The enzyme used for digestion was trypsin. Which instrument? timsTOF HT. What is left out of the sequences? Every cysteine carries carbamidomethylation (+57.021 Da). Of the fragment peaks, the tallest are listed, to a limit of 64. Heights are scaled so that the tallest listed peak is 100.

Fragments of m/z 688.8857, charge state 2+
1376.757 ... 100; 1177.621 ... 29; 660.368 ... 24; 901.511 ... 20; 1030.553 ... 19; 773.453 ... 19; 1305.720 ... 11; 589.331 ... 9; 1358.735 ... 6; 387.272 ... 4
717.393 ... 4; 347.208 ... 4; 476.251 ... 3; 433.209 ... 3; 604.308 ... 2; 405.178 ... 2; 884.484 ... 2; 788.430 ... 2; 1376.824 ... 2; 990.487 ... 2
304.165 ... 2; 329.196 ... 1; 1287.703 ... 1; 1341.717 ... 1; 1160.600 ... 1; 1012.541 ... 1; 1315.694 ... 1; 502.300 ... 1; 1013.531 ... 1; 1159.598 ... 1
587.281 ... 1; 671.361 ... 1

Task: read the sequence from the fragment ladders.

Precursor m/z 688.8857, charge 2+, neutral mass 1375.757 Da.

y series read C-terminus first; origin at water plus a proton (19.018):
y ion 387.272: +368.254 = a gap, not read here
y ion 502.300: +115.028 = D
y ion 589.331: +87.031 = S
y ion 660.368: +71.037 = A
y ion 773.453: +113.085 = L/I
y ion 901.511: +128.058 = Q
y ion 1030.553: +129.042 = E
y ion 1177.621: +147.068 = F
y ion 1305.720: +128.099 = K
From the last y ion to the intact peptide (MH+): 71.04 = A

b ladder from the N-terminus, baseline proton = 1.007:
b ion 347.208: +346.201 = a gap, not read here
b ion 476.251: +129.043 = E
b ion 604.308: +128.057 = Q
b ion 717.393: +113.085 = L/I
b ion 788.430: +71.037 = A
b ion 990.487: +202.057 = a gap that could be D + S
The last b ion falls 368.27 short of MH+ minus water, which corresponds to a gap, not read here

Result: AKFEQLASD{368.254}, incomplete where a mass is shown. Mass does not tell L from I, so L stands for either.

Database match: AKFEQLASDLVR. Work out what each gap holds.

LVR accounts for the 368.254 gap (calc. 368.254).
Whole peptide: calculated 1375.746 Da, measured 1375.757.

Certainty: very high, 99%
Interpreted peaks: 329.196 [b3-H2O+]; 347.208 [b3+]; 387.272 [y3+]; 405.178 [internal FEQ]; 476.251 [b4+]; 502.300 [y4+]; 587.281 [b5-NH3+]; 589.331 [y5+]; 604.308 [b5+]; 660.368 [y6+]; 717.393 [b6+]; 773.453 [y7+]; 788.430 [b7+]; 884.484 [y8-NH3+]; 901.511 [y8+]; 990.487 [b9+]; 1012.541 [y9-H2O+]; 1013.531 [y9-NH3+]; 1030.553 [y9+]; 1160.600 [y10-NH3+]; 1177.621 [y10+]; 1287.703 [y11-H2O+]; 1305.720 [y11+]; 1376.757 [parent+]